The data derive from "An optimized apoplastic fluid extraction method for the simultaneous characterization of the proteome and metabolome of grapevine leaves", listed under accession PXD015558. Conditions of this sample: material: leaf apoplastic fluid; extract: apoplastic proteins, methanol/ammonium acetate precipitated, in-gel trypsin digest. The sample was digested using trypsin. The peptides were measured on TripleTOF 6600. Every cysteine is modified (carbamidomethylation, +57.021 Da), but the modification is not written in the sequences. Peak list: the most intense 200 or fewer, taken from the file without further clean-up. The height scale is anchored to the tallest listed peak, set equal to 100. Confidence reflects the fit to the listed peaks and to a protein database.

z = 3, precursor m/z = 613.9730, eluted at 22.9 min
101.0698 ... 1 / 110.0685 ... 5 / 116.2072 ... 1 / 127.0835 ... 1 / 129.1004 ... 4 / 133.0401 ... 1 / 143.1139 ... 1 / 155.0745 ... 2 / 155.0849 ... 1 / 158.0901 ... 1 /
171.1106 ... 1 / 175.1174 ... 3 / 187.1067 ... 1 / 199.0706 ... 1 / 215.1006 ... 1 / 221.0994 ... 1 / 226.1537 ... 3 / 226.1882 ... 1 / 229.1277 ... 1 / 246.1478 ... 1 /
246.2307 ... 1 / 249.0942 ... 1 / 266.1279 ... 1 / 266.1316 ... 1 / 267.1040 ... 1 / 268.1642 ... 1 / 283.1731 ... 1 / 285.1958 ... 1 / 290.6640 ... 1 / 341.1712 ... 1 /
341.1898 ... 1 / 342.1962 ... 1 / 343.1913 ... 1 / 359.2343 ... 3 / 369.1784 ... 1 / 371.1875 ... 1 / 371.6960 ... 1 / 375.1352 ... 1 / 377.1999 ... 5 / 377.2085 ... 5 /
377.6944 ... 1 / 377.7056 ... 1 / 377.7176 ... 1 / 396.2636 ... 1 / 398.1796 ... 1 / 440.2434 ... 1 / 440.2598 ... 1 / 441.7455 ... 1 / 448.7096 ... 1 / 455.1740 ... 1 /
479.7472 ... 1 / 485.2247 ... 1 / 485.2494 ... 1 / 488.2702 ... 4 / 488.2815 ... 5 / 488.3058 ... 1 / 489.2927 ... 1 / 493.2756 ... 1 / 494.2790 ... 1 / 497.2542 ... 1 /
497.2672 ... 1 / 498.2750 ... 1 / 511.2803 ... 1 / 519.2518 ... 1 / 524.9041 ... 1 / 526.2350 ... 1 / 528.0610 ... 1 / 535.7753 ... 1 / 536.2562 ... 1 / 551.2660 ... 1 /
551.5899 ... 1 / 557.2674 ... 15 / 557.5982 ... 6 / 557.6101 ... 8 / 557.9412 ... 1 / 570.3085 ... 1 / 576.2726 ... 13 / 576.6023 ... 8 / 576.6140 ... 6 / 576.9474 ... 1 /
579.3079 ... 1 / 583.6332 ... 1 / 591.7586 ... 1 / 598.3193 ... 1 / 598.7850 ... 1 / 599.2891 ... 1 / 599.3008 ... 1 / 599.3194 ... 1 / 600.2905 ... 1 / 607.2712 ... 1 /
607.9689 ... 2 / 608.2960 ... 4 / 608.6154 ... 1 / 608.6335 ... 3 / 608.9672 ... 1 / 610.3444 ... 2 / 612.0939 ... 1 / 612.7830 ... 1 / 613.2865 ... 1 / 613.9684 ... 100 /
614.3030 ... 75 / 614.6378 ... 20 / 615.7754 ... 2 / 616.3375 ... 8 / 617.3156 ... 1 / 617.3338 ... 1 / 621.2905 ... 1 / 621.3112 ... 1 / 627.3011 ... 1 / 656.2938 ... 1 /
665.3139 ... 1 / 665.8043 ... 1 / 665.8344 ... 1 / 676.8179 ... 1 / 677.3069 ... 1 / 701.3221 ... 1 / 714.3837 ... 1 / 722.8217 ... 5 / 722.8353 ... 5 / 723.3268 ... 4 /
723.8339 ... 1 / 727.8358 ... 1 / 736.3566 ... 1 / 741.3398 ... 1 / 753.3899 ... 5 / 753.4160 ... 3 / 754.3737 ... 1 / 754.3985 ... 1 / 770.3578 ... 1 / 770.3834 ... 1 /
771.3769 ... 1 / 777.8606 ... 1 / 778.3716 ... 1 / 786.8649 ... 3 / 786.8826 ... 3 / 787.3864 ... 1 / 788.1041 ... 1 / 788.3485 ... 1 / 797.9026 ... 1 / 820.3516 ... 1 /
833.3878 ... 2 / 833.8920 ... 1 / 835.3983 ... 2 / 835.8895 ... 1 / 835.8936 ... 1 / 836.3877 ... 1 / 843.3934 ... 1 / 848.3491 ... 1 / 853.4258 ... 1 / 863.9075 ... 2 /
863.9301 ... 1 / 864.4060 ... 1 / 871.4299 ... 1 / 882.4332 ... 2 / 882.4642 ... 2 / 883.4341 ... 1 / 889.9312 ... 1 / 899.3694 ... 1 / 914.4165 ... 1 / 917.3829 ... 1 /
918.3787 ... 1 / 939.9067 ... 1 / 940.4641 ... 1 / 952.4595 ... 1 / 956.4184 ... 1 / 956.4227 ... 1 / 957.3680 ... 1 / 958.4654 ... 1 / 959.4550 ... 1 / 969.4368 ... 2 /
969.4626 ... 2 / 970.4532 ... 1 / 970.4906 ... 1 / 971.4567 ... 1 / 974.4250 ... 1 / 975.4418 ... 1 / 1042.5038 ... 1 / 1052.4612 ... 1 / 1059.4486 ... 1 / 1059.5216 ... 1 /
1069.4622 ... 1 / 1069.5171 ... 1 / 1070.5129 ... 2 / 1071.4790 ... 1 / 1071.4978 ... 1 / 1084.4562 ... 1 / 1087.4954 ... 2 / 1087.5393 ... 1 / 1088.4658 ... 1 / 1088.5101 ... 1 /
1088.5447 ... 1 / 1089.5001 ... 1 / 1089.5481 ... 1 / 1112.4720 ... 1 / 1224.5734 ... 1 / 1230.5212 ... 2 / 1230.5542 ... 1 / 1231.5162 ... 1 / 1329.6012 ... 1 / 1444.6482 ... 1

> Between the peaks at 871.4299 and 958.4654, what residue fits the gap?
The residue matching the gap of 87.0355 is serine (S), residue mass 87.0320.

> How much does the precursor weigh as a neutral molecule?
From (m/z − 1.00728) × 3 we get 1838.897 Da.

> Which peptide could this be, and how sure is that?
1. LGPKDVCTSEHQELAR	confident, 99%

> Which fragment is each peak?
imm Q (101.0698); imm H (110.0685); imm C(cam) (133.0401); a2 (143.1139); y1-NH3 (158.0901); b2 (171.1106); y1 (175.1174); internal DV-CO (187.1067); internal DV (215.1006); internal PK (226.1537); y2-NH3 (229.1277); y2 (246.1478); internal EH-H2O (249.0942); internal HQ (266.1279); internal EH (267.1040); b3 (268.1642); internal GPK (283.1731); internal KDV (343.1913); y3 (359.2343); internal QEL (371.1875); internal DVC (375.1352); y6++ (377.1999); y6++ isotope (377.7056); b4 (396.2636); internal PKDV (440.2434); b9++ (479.7472); y8++ (485.2494); y4 (488.2815); y4 isotope (489.2927); b5-H2O (493.2756); b5-H2O isotope (494.2790); b5 (511.2803); y9++ (535.7753); y14+++ (557.2674); y14+++ isotope (557.5982); y14+++ isotope (557.6101); y14+++ 2nd isotope (557.9412); y15+++ (576.2726); y15+++ isotope (576.6023); y15+++ isotope (576.6140); y15+++ 2nd isotope (576.9474); y5-H2O (598.3193); y5-NH3 (599.3008); y10-NH3++ (607.2712); p-H2O+++ (607.9689); p-NH3+++ (608.2960); p-NH3+++ isotope (608.6335); p-NH3+++ 2nd isotope (608.9672); b6 (610.3444); p+++ (613.9684); p+++ isotope (614.3030); p+++ 2nd isotope (614.6378); y10++ (615.7754); y5 (616.3375); y5 isotope (617.3338); y11-H2O++ (656.2938); y11++ (665.3139); y11++ isotope (665.8043); b12++ (676.8179); internal PKDVCT (701.3221); y12++ (722.8217); y12++ isotope (723.3268); y12++ 2nd isotope (723.8339); y6-NH3 (736.3566); b13++ (741.3398); y6 (753.3899); y6 isotope (754.3985); b7 (770.3834); b7 isotope (771.3769); y13-H2O++ (777.8606); y13-NH3++ (778.3716); y13++ (786.8826); y13++ isotope (787.3864); b14++ (797.9026); b15++ (833.3878); b15++ isotope (833.8920); y14++ (835.3983); y14++ isotope (835.8895); y14++ isotope (835.8936); y14++ 2nd isotope (836.3877); b8-H2O (853.4258); y15++ (863.9075); y15++ isotope (864.4060); b8 (871.4299); y7 (882.4332); y7 isotope (883.4341); b9-H2O (940.4641); y8-NH3 (952.4595); b9 (958.4654); b9 isotope (959.4550); y8 (969.4626); y8 isotope (970.4532); y8 2nd isotope (971.4567); a10 (1059.5216); b10-H2O (1069.5171); y9 (1070.5129); b10 (1087.4954); b10 isotope (1088.5101); b10 2nd isotope (1089.5001); b11 (1224.5734); y10 (1230.5542); y11 (1329.6012); y12 (1444.6482)